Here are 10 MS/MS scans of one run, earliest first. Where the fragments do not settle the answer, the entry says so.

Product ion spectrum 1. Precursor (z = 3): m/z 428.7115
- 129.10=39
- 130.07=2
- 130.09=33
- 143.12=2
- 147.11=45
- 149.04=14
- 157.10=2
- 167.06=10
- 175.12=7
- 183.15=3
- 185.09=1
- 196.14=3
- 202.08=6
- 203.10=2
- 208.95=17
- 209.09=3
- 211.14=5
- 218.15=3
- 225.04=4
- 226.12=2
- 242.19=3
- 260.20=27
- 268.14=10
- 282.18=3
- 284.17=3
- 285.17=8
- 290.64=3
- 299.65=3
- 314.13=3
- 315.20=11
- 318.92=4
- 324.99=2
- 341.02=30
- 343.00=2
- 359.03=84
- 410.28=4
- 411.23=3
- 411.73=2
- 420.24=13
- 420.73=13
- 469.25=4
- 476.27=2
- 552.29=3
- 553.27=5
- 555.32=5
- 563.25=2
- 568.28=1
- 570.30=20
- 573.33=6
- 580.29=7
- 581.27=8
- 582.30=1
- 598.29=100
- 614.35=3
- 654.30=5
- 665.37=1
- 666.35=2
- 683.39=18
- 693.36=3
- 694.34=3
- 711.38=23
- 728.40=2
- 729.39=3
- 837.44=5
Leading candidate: unknown

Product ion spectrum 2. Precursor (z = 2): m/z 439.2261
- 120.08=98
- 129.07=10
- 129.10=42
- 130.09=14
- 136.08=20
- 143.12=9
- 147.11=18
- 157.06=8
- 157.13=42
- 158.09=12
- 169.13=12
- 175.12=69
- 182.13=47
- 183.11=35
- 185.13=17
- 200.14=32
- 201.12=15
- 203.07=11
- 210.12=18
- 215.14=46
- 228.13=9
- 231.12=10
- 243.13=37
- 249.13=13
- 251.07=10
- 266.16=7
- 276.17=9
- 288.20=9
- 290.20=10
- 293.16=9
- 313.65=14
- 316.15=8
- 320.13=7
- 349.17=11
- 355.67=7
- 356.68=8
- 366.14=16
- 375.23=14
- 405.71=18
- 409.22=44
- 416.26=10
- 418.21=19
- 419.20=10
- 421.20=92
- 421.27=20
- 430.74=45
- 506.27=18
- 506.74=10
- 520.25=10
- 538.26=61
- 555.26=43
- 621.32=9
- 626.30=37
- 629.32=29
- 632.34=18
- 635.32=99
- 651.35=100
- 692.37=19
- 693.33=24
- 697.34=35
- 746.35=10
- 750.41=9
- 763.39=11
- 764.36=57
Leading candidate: LEEMVTR (95%)
Peak identities: 158.09: y1-NH3, 175.12: y1, 215.14: a2, 243.13: b2, 276.17: y2, 375.23: y3, 506.27: y4, 635.32: y5, 746.35: y6-H2O, 764.36: y6
Probably mixed in: KHEAFESDLAAHQDR [z=4] - 266.16: b2, 418.21: y3, 555.26: y4, 626.30: y5, 697.34: y6

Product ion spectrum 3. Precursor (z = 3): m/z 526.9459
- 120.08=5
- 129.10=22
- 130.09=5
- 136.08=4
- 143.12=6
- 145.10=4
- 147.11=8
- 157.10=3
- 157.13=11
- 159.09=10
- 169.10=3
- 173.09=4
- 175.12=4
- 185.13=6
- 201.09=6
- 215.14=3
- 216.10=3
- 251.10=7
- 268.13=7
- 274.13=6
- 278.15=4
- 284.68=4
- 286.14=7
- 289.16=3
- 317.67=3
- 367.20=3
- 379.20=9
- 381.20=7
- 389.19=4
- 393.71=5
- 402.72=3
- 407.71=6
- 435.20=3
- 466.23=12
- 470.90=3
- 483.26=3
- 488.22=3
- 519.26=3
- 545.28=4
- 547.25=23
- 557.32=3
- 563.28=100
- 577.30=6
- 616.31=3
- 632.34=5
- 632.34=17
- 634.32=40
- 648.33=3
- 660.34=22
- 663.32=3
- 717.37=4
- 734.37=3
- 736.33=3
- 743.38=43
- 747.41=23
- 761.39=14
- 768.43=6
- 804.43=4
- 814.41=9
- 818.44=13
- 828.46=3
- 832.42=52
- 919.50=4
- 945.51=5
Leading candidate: RSDTSLTWNSVKGK (50%); or something else (50%)
Peak identities: 129.10: y1-H2O, 130.09: y1-NH3, 147.11: y1, 159.09: imm(W), 274.13: b5++, 381.20: b7++, 519.26: a5, 547.25: b5, 632.34: a6, 660.34: b6, 743.38: b7-H2O, 761.39: b7, 919.50: y8

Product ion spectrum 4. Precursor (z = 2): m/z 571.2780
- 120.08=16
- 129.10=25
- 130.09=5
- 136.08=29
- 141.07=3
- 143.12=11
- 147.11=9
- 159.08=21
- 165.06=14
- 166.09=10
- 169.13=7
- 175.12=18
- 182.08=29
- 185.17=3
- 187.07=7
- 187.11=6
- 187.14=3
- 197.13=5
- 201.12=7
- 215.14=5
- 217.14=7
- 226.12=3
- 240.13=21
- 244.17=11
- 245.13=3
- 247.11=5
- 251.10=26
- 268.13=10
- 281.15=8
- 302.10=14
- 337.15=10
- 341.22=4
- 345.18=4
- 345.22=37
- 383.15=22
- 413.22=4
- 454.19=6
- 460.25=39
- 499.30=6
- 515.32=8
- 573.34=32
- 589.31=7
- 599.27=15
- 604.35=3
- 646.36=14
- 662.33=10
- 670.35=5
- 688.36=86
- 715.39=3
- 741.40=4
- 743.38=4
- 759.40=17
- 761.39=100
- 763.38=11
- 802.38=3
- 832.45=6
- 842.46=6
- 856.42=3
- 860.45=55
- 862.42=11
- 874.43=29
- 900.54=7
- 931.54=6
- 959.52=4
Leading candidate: unknown

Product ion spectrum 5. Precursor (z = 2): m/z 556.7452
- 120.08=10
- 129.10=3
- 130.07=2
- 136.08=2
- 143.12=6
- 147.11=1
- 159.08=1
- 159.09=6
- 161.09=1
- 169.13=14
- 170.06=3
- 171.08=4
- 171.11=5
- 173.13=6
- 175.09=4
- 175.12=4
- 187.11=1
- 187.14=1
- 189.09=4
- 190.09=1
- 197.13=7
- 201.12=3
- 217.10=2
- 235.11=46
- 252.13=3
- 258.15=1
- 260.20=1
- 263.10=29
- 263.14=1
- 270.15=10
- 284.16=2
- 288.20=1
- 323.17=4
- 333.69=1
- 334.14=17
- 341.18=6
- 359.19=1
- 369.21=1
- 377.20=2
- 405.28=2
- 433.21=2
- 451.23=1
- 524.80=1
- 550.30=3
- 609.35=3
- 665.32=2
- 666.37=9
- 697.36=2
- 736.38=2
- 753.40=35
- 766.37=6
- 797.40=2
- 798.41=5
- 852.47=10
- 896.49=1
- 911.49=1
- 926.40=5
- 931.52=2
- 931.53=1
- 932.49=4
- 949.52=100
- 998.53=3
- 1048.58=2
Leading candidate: WC[Carbamidomethyl]TDVFER (90%)
Peak identities: 120.08: imm(F), 159.09: imm(W), 175.12: y1, 451.23: y3, 550.30: y4, 665.32: y5, 766.37: y6, 926.40: y7
Probably mixed in: DFAVSTVPVSGPSHLR [z=3] - 263.10: b2, 288.20: y2, 334.14: b3, 433.21: b4, 609.35: y5, 666.37: y6, 753.40: y7, 852.47: y8, 949.52: y9, 1048.58: y10

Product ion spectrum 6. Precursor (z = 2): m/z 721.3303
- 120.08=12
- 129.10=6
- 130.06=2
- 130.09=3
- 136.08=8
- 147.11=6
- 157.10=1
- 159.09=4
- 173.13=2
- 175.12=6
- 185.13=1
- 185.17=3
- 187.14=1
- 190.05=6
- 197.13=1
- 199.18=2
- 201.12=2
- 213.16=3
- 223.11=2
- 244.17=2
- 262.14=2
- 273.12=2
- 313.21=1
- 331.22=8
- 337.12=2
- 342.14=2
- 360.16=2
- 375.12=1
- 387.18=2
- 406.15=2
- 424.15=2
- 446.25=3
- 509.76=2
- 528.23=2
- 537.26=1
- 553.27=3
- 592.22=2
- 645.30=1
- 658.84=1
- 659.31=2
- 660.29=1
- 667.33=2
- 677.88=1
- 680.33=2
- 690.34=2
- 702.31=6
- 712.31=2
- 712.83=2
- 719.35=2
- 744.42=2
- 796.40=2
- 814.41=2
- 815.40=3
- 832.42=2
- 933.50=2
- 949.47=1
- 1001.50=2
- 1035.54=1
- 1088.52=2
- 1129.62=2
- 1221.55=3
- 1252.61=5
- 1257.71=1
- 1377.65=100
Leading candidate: [Acetyl]-M[Oxidation]FSWLGTDDRR (99%)
Peak identities: 120.08: imm(F), 159.09: imm(W), 175.12: y1, 190.05: b1, 273.12: b2-CH4SO, 313.21: y2-H2O, 331.22: y2, 337.12: b2, 406.15: b3-H2O, 424.15: b3, 446.25: y3, 509.76: y8++, 553.27: y9++, 592.22: b4-H2O, 645.30: y5-NH3, 659.31: b5-CH4SO, 702.31: y6-NH3, 712.31: parent-H2O++, 712.83: parent-NH3++, 719.35: y6, 814.41: y7-H2O, 815.40: y7-NH3, 832.42: y7, 1001.50: y8-NH3, 1088.52: y9-NH3, 1252.61: y10

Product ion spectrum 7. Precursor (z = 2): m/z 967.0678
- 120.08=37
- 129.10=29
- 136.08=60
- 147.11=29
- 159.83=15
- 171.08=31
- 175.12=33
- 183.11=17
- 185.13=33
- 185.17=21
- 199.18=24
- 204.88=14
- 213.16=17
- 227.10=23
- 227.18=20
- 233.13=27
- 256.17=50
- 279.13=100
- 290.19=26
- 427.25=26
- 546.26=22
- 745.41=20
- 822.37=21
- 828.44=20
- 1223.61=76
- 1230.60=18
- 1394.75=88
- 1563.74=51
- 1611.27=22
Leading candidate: not identified

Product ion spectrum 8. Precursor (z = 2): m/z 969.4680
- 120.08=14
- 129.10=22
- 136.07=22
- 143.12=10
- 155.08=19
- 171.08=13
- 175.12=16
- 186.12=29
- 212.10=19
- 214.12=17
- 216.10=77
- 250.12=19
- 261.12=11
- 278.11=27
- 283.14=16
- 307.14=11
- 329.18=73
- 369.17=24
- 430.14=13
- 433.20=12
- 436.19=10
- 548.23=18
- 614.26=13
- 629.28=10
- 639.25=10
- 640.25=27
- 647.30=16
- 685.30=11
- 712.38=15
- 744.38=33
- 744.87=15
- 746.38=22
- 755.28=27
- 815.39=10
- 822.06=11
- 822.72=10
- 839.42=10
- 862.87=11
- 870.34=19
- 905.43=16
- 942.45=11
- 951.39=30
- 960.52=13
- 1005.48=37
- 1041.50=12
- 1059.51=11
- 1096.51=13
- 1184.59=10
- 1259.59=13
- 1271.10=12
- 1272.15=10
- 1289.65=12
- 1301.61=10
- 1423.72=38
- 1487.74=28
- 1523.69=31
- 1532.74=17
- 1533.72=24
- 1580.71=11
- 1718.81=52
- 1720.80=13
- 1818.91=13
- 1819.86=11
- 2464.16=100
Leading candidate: unassigned

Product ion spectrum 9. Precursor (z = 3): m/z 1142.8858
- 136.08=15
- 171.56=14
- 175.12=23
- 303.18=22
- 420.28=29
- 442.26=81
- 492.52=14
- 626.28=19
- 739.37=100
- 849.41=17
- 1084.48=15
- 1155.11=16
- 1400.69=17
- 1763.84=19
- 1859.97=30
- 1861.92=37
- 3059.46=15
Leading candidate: not identified

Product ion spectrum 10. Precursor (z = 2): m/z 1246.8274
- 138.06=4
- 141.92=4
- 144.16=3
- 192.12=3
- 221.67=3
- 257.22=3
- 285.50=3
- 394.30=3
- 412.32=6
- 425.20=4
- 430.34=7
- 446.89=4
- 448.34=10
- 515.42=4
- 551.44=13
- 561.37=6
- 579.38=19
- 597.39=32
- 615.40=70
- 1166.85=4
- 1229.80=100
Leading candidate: no confident match

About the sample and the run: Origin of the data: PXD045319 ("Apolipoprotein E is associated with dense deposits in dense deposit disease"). Organism(s): Homo sapiens. FFPE kidney sections; glomeruli laser-microdissected, heat-extracted in Tris/zwittergent, reduced (TCEP), alkylated, trypsin/LysC digested; nanoLC C18 80-min gradient, DDA on Orbitrap Exploris 480 or Q Exactive HF. The sample: material: laser-microdissected glomeruli (FFPE kidney biopsy). Peptides were generated by digestion with trypsin.